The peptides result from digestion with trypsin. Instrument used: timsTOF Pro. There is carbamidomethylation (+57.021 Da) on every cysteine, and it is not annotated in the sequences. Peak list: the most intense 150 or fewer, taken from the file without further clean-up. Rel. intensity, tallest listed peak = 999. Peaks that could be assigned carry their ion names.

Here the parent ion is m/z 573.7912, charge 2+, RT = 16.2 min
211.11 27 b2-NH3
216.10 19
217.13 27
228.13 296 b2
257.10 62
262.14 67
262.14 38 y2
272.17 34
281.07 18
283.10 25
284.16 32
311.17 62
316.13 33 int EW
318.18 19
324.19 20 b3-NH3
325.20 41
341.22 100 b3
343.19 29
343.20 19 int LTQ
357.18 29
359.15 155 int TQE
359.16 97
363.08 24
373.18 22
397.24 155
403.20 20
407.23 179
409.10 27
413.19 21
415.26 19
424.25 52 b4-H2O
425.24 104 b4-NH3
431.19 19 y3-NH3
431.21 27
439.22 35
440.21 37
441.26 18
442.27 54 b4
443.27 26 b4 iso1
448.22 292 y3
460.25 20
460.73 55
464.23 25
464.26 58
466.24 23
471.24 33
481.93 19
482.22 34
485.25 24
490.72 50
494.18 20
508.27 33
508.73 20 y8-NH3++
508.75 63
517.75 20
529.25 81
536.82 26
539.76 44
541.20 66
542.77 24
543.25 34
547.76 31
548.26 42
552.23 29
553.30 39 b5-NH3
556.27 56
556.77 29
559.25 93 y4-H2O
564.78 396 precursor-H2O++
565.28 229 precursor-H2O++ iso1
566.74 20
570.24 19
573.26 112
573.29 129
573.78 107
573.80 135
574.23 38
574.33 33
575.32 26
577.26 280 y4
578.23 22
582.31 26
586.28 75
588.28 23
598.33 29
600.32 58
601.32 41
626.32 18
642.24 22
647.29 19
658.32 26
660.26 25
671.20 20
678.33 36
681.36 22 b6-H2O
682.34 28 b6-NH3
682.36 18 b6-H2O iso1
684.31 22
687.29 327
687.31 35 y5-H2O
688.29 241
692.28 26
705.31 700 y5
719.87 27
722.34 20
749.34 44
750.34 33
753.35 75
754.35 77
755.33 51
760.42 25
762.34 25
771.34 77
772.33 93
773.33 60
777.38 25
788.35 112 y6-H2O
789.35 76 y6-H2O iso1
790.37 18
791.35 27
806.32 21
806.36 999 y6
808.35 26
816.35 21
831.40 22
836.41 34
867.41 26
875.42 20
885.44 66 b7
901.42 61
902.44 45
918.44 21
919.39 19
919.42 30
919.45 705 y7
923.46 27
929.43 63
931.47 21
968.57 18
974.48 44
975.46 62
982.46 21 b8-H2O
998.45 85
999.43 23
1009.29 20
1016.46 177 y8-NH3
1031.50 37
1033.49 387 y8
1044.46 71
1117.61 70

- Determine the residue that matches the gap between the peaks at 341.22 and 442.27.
  The residue mass of threonine (T) is 101.05, which matches the gap of 101.05.

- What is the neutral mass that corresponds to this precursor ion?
  With 1.00728 as the proton mass, (m/z − 1.00728) × 2 = 1145.568 Da.

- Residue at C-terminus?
  Lysine (K)

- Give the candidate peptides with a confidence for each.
  LNLTQEWDK
Est. probability: 99%